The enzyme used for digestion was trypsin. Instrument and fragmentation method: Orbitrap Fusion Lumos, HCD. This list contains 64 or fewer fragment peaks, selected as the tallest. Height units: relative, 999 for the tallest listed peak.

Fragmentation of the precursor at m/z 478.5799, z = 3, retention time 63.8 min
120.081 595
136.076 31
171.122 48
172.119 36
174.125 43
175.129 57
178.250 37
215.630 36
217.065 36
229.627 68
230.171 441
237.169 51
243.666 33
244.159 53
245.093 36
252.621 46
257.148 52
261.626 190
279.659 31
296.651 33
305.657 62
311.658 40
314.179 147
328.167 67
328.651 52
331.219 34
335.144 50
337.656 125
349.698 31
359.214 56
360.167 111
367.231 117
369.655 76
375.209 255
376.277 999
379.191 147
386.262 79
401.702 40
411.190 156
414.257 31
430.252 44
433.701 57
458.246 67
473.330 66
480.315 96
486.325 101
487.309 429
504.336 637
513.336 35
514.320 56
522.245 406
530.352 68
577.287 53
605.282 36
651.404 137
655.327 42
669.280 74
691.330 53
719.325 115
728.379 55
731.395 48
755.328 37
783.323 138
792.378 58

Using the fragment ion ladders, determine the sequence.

Charge 3+ and m/z 478.5799 put the neutral mass of the precursor at 1432.718 Da.

We read the y series from the C-terminus, starting from water plus a proton (19.018):
y1 376.277: +357.259 = K(+229.16)
y2 504.336: +128.059 = Q
y3 651.404: +147.068 = F
Remaining mass between the last y ion and MH+: 782.32 = a stretch of undetermined residues

b ions in order from the N-terminus, measured from a proton (1.007):
b1 359.214: +358.207 = E with the terminal +229.16
b2 522.245: +163.031 = M(+31.99)
b3 669.280: +147.035 = M(+15.99)
b4 783.323: +114.043 = N
Delta mass, final b ion to full peptide (MH+ minus water): 632.39 = a stretch of undetermined residues

(+229.16)-EM(+31.99)M(+15.99)NFQK(+229.16), calculated mass 1432.710 Da, is the peptide that was matched.

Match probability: 90%
Peaks accounted for: 376.277 y1+ | 504.336 y2+ | 120.081 imm. F | 230.171 tag ion | 487.309 y2-NH3+ | 522.245 b2+ | 783.323 b4+ | 651.404 y3+ | 719.325 b4-CH4SO+ | 486.325 y2-H2O+ | 669.280 b3+ | 359.214 b1+ | 244.159 y2-NH3++ | 755.328 a4+ | 605.282 b3-CH4SO+ | 331.219 a1+